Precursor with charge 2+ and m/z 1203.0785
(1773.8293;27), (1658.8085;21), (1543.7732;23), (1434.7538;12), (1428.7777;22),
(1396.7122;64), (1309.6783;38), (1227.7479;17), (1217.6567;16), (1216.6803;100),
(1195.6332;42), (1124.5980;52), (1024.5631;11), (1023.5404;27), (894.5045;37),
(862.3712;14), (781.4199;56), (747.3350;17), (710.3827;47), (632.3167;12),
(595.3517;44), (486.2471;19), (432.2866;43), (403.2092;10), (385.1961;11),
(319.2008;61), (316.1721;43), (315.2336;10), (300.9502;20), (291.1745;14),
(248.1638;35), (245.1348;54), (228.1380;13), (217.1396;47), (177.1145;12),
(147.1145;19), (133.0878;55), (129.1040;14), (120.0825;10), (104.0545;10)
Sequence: MLASTQDDFSNATELADYLATK, near certain, 99%
Calculated monoisotopic mass: 2404.1104 Da
Intensity explained: 73%
Bond coverage: 19 of 21
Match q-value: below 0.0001
What each peak is: {"y13": 1396.7122, "y3": 319.2008, "y7": 781.4199, "b2": 245.1348, "y10": 1124.5980, "y6": 710.3827, "a2": 217.1396, "y5": 595.3517, "y4": 432.2866, "b3": 316.1721, "y11": 1195.6332, "y12": 1309.6783, "y8": 894.5045, "y2": 248.1638, "y9": 1023.5404, "y16": 1773.8293, "y14": 1543.7732, "y15": 1658.8085, "y1": 147.1145, "b5-H2O": 486.2471, "b8": 862.3712, "y1-H2O": 129.1040, "b6": 632.3167, "b4-H2O": 385.1961, "imm. F": 120.0825, "b4": 403.2092, "imm. M": 104.0545}

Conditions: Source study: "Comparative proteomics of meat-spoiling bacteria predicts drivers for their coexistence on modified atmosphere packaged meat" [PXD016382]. Sample details: material: bacterial cells; medium: meat simulation medium; time: exponential growth phase. Proteolysis was carried out with trypsin. Fragmentation by HCD; spectra measured on Q Exactive HF-X.